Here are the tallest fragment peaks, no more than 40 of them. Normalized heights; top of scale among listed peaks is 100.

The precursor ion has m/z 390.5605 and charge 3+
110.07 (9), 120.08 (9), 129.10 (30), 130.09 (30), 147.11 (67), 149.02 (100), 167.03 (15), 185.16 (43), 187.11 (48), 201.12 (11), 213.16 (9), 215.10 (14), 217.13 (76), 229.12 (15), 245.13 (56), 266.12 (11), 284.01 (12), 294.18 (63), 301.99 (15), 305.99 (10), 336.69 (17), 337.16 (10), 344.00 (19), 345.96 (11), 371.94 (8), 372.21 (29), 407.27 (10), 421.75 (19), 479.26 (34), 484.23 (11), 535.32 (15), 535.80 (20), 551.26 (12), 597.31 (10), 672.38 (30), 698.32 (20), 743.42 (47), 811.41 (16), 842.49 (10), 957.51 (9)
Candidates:
1) VLDVAHQFIK, confident
PTMs: none
Calculated monoisotopic mass: 1168.6604 Da
Precursor error: -0.7 ppm
Matched intensity: 56%
From protein: Zinc finger B-box domain-containing protein 1 (ZBBX, A8MT70)
Protein positions: 185-194
Taxon: Homo sapiens
Annotation: 110.07 immonium H, 120.08 immonium F, 129.10 y1-H2O, 130.09 y1-NH3, 147.11 y1, 185.16 a2, 187.11 internal DV-CO, 201.12 internal LD-CO, 213.16 b2, 215.10 internal DV, 229.12 internal LD, 266.12 internal HQ, 336.69 y5²⁺, 337.16 internal AHQ, 372.21 y6²⁺, 407.27 y3, 421.75 y7²⁺, 479.26 y8²⁺, 484.23 internal AHQF, 535.32 y4, 535.80 y9²⁺, 672.38 y5, 743.42 y6, 842.49 y7, 957.51 y8

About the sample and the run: The biological material was derived from Homo sapiens. Fragmentation by HCD.